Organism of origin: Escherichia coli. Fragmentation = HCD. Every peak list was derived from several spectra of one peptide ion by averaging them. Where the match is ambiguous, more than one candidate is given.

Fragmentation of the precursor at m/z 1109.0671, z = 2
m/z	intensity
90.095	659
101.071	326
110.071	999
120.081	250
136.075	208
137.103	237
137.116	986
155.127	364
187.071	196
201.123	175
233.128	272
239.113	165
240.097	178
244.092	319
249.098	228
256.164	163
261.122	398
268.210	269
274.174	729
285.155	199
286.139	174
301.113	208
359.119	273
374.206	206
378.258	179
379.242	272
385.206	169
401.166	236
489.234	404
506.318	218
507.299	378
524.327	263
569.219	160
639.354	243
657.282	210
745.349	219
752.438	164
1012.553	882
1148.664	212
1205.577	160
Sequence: GDIDANAFQHK[Label:13C(6)15N(2)]PYLDQQLK[Label:13C(6)15N(2)]
Est. probability: 0.99
Mods: a heavy SILAC label on K11 and a heavy SILAC label on K19
Matched intensity: 81%
Cleavages seen: 10 of 18
From protein: D-methionine-binding lipoprotein MetQ (metQ, P28635)
Position in protein: 79-97
Annotation:
  101.071 Q immonium
  110.071 H immonium
  120.081 F immonium
  136.075 Y immonium
  137.116 y1-H2O
  155.127 y1
  187.071 int. DA
  233.128 int. PY-CO
  244.092 int. DQ
  261.122 int. PY
  268.210 y2
  274.174 int. HK[Label:13C(6)15N(2)]
  286.139 b3
  301.113 int. DAN
  374.206 int. PYL
  378.258 y3-H2O
  379.242 y3-NH3
  401.166 b4
  489.234 int. PYLD
  506.318 y4-H2O
  507.299 y4-NH3
  524.327 y4
  569.219 b6-NH3
  639.354 y5
  657.282 b7
  745.349 int. PYLDQQ
  752.438 y6
  1012.553 y8
  1148.664 y9
  1205.577 b11